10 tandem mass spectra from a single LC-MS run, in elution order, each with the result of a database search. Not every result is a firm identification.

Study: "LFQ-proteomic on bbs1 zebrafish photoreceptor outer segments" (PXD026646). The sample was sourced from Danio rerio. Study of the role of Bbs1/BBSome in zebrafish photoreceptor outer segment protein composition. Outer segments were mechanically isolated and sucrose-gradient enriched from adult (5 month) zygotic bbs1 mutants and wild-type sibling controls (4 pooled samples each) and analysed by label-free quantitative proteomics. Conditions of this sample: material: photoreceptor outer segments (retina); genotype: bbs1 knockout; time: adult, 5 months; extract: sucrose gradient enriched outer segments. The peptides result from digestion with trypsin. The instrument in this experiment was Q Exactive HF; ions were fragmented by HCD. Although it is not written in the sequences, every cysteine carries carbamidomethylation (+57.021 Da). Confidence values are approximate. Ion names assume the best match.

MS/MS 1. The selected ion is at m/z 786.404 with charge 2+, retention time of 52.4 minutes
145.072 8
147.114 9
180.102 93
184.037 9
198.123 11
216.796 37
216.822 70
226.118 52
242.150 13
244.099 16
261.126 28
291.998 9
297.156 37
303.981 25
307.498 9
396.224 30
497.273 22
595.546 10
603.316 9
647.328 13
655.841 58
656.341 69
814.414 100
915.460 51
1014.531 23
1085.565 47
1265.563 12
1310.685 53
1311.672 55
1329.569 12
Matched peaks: 147.114 -> y1; 603.316 -> y5; 814.414 -> y8; 915.460 -> y9; 1014.531 -> y10; 1085.565 -> y11; 1310.685 -> y13; 655.841 -> y13 2+; 261.126 -> b2; 656.341 -> b6; 647.328 -> y13-NH3 2+; 198.123 -> internal PQ-CO; 226.118 -> internal PQ; 297.156 -> internal PQA; 396.224 -> internal PQAV; 497.273 -> internal PQAVT
Leading candidate: LM[+15.9949]PQAVTPGGPVEMK via the M+1 peak (confidence 99%)
Calculated mass: 1569.7895 Da; Source protein: Mitochondrial glutamate carrier 1 (slc25a22a, A0AC58IWX0)

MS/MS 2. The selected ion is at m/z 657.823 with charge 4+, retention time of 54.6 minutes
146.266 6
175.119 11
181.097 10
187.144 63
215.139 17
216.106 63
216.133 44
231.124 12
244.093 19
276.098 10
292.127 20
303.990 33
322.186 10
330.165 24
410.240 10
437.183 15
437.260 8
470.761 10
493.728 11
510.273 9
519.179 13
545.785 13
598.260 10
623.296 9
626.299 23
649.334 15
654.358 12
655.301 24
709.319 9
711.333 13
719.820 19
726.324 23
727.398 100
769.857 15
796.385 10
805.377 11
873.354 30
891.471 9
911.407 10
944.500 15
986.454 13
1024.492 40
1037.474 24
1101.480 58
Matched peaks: 175.119 -> y1; 711.333 -> y6; 655.301 -> y12 2+; 719.820 -> y13 2+; 649.334 -> b6; 891.471 -> b8; 510.273 -> b9 2+; 545.785 -> b10 2+; 805.377 -> b15 2+; 796.385 -> b15-H2O 2+
Leading candidate: KHPQSALEQAVESM[+15.9949]GGHLNAYTSR via the M+1 peak (confidence 90%)
Calculated mass: 2626.2558 Da; Source protein: Mitochondrial-processing peptidase subunit beta (uqcrc1, Q6PBH6)

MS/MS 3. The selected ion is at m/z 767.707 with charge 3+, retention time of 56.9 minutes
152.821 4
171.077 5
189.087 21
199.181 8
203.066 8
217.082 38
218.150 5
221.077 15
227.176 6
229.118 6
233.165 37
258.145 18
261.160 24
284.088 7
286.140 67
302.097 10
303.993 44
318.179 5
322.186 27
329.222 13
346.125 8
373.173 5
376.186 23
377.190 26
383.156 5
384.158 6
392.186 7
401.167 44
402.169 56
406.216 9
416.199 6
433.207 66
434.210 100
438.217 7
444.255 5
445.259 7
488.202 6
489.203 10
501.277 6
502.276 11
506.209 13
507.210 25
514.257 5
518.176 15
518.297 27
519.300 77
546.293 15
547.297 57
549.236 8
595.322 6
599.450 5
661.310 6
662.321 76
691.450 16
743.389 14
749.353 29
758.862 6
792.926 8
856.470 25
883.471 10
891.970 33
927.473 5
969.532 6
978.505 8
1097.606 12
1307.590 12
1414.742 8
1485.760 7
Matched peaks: 218.150 -> y2; 856.470 -> y8; 969.532 -> y9; 1097.606 -> y11; 1414.742 -> y14; 1485.760 -> y15; 743.389 -> y15 2+; 792.926 -> y16 2+; 891.970 -> y18 2+; 217.082 -> b2; 346.125 -> b3; 518.176 -> b5; 883.471 -> y18-NH3 2+; 189.087 -> a2
Leading candidate: SEEGDPTVATDTGALPVHYAAAK via the M+1 peak (confidence 90%)
Calculated mass: 2299.0968 Da; Source protein: Espin isoform X1 (espn, A0AC58G7W5)

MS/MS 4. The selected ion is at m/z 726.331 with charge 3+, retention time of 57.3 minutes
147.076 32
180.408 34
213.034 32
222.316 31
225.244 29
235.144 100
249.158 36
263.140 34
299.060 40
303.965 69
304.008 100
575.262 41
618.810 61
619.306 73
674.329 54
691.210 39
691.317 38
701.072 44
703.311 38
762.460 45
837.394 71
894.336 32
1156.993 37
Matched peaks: 575.262 -> y5; 674.329 -> y6; 837.394 -> y7; 263.140 -> b2; 235.144 -> a2
Leading candidate: YVSSGTCGAAGQSLYVANHAY via the M+1 peak (confidence 60%) / another sequence or form (confidence 40%)

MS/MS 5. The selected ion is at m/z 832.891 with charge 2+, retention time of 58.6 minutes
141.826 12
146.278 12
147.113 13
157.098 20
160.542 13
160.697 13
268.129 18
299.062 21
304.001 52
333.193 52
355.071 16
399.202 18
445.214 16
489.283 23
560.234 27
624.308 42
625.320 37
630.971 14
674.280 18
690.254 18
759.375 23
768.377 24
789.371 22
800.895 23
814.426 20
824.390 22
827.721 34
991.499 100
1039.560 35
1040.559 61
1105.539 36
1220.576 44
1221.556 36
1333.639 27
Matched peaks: 147.113 -> y1; 333.193 -> y2; 489.283 -> y4; 991.499 -> y8; 1105.539 -> y9; 1220.576 -> y10; 1333.639 -> y11; 789.371 -> y13 2+; 445.214 -> b4; 560.234 -> b5; 674.280 -> b6; 268.129 -> b3-CH4SO; 157.098 -> a2; 800.895 -> precursor-CH4SO 2+; 824.390 -> precursor-NH3 2+
Leading candidate: SPM[+15.9949]IDNPNYQGVWK (confidence 99%)
Calculated mass: 1663.7664 Da; Source protein: Calnexin (canx, F1QKS4)

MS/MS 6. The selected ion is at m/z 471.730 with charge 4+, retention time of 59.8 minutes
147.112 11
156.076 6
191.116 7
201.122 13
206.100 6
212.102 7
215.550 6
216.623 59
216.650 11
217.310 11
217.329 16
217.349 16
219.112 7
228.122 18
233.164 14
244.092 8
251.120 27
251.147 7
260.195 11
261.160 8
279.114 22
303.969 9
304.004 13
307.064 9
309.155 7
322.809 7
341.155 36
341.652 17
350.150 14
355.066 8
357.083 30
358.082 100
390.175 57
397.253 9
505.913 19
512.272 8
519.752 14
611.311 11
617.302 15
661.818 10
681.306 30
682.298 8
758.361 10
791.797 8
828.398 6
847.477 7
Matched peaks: 147.112 -> y1; 260.195 -> y2; 397.253 -> y3; 847.477 -> y7; 661.818 -> y11 2+; 279.114 -> b2; 350.150 -> b3; 758.361 -> y13-H2O 2+; 251.120 -> a2
Leading candidate: MFAPNTDQMHVVDHLK via the M+1 peak (confidence 99%)
Calculated mass: 1881.8866 Da; Source protein: Uncharacterized protein LOC569993 (zgc:162944, B0UYN4)

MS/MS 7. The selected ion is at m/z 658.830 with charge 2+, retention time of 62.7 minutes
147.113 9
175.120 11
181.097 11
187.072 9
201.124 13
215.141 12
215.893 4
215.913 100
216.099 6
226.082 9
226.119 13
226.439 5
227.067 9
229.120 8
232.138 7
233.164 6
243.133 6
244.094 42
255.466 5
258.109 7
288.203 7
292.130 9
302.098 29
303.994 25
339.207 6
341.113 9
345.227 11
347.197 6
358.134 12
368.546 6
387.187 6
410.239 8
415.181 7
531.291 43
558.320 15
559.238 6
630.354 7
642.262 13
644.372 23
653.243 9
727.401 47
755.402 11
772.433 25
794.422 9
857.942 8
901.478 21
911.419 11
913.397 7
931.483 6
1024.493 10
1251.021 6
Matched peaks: 175.120 -> y1; 232.138 -> y2; 345.227 -> y3; 531.291 -> y5; 644.372 -> y6; 772.433 -> y7; 901.478 -> y8; 187.072 -> b2; 302.098 -> b3; 415.181 -> b4; 755.402 -> y7-NH3; 387.187 -> a4
Leading candidate: ADDLEQIGELGR via the M+1 peak (confidence 99%)
Calculated mass: 1314.6416 Da; Source protein: Dual specificity mitogen-activated protein kinase kinase 6 (map2k6, Q9DGE0)

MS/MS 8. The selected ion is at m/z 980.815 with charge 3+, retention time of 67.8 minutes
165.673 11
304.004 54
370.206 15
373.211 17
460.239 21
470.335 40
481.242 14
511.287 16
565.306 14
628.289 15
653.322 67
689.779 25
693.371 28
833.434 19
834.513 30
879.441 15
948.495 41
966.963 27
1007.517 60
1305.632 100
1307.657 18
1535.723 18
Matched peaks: -
Leading candidate: no confident match

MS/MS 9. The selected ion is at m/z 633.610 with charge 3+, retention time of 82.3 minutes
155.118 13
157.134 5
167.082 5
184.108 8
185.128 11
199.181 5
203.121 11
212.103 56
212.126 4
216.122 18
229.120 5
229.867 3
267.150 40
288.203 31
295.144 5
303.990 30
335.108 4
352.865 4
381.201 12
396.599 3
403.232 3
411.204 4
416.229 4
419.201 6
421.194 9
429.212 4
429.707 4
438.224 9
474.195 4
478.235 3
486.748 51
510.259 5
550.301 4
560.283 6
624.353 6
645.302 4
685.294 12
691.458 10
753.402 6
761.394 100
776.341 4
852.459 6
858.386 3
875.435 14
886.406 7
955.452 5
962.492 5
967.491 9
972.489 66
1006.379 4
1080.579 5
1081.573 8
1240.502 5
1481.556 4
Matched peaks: 645.302 -> y5; 776.341 -> y6; 1006.379 -> y8; 1240.502 -> y10; 184.108 -> y3-H2O 2+; 203.121 -> a2
Leading candidate: VMEGLQSFDDMMEHTK via the M+1 peak (confidence 60%) / another sequence or form (confidence 40%)

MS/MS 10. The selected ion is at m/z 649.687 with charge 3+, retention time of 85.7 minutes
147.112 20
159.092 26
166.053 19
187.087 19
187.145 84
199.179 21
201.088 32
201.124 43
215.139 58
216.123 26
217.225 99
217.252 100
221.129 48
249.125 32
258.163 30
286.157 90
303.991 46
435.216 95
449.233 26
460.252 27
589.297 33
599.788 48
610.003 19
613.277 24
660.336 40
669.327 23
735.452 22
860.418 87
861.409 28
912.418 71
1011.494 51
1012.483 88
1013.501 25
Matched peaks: 147.112 -> y1; 460.252 -> y4; 589.297 -> y5; 660.336 -> y6; 860.418 -> y8; 215.139 -> b2; 187.145 -> a2
Leading candidate: TLLTLTGVSTVAEAEANQK via the M+1 peak (confidence 90%)
Calculated mass: 1945.0368 Da; Source protein: Glycerol-3-phosphate phosphatase (pgp, F1QGU0)